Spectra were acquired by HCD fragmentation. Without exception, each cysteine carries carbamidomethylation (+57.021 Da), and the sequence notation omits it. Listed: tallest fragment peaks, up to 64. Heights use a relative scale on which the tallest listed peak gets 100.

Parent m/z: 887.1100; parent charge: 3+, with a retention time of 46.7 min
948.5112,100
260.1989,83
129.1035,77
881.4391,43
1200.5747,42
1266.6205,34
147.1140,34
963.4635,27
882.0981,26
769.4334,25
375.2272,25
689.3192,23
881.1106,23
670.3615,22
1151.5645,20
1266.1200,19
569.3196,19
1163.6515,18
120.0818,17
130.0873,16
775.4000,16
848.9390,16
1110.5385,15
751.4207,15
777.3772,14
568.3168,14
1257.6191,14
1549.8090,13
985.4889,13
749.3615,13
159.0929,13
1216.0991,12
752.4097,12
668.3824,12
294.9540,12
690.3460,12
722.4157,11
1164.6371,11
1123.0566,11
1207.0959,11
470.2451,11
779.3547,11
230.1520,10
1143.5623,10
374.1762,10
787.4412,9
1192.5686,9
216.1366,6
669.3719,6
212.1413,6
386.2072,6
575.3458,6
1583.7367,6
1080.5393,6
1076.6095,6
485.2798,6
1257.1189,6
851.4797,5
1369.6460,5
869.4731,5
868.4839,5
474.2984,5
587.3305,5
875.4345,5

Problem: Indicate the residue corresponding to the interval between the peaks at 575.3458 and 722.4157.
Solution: Subtraction gives 147.0699, which matches the residue mass of phenylalanine (F) (147.0684).

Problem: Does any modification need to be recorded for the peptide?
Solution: None to report.

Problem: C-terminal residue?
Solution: Lysine (K).

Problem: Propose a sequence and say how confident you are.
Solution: KTQGSSTSWFGSNQSKPEFTVDLK
Confidence: 99%

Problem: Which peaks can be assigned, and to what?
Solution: 948.5112 is y8; 260.1989 is y2; 129.1035 is y1-H2O; 881.4391 is parent-NH3(3+); 1200.5747 is b22(2+); 1266.6205 is y23(2+) isotope; 147.1140 is y1; 963.4635 is b9; 375.2272 is y3; 689.3192 is internal PEFTVD; 881.1106 is parent-H2O(3+); 1151.5645 is y21(2+); 1266.1200 is y23(2+); 1163.6515 is y10; 120.0818 is imm F; 130.0873 is y1-NH3; 775.4000 is y14(2+); 848.9390 is y15(2+); 1110.5385 is b10; 777.3772 is b8; 1257.6191 is y23-NH3(2+); 1549.8090 is y14; 985.4889 is y17(2+); 159.0929 is imm W; 690.3460 is b7; 722.4157 is y6; 1123.0566 is y20(2+); 1207.0959 is y22-NH3(2+); 230.1520 is b2; 374.1762 is internal PEF; 216.1366 is internal SK; 212.1413 is b2-H2O; 575.3458 is y5; 1583.7367 is b15; 1076.6095 is y9; 1257.1189 is b23(2+); 474.2984 is y4

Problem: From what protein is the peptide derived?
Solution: Rho GTPase-activating protein 12 (ARHGAP12, Q8IWW6), residues 502 to 525.

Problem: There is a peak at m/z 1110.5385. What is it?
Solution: The ion b10 accounts for m/z 1110.5385: the first 10 residues (KTQGSSTSWF), charge 1+.

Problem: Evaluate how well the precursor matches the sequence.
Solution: Theoretical m/z = 887.1048, thus error = +5.9 ppm.